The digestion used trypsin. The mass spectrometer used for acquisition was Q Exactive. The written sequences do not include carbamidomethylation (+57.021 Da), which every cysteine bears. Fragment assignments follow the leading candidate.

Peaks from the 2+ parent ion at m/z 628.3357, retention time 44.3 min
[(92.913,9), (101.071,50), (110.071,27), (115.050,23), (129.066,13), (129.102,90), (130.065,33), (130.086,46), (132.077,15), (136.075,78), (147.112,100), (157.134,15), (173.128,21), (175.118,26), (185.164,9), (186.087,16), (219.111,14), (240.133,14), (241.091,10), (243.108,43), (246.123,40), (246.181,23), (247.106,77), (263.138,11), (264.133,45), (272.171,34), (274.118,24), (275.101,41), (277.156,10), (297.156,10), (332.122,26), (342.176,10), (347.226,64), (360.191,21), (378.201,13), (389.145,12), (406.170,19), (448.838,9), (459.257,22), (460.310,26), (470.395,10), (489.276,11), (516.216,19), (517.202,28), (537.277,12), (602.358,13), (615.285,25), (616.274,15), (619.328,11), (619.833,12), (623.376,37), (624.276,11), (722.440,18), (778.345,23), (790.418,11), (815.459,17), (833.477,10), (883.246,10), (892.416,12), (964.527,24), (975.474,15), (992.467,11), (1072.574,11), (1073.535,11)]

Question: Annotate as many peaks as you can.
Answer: 147.112 y1 +K, 246.181 y2 +V, 347.226 y3 +T, 460.310 y4 +I, 623.376 y5 +Y, 722.440 y6 +V, 406.170 b4, 129.102 y1-H2O, 130.086 y1-NH3, 833.477 y7-NH3, 274.118 b2-H2O, 275.101 b2-NH3, 332.122 b3-NH3, 389.145 b4-NH3, 516.216 b5-H2O, 517.202 b5-NH3, 615.285 b6-H2O, 616.274 b6-NH3, 778.345 b7-H2O, 892.416 b8-NH3, 992.467 b9-H2O, 101.071 a1, 264.133 a2, 619.328 precursor-H2O 2+, 115.050 GG internal, 186.087 GQ internal, 243.108 GGQ internal, 263.138 VY internal, 277.156 YI internal, 342.176 GGQV internal, 360.191 YIT-H2O internal, 378.201 YIT internal, 136.075 Imm-Y, 619.833 precursor-H2O 2+ isotope

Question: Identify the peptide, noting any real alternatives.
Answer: QYGGQVYITVK
P(correct): 99%

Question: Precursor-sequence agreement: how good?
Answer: A theoretical m/z of 628.3377 puts the error at -3.2 ppm.

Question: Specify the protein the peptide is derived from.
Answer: Small ribosomal subunit protein uS3 (rpsC, A0A0K2G9M2), residues 93 to 103.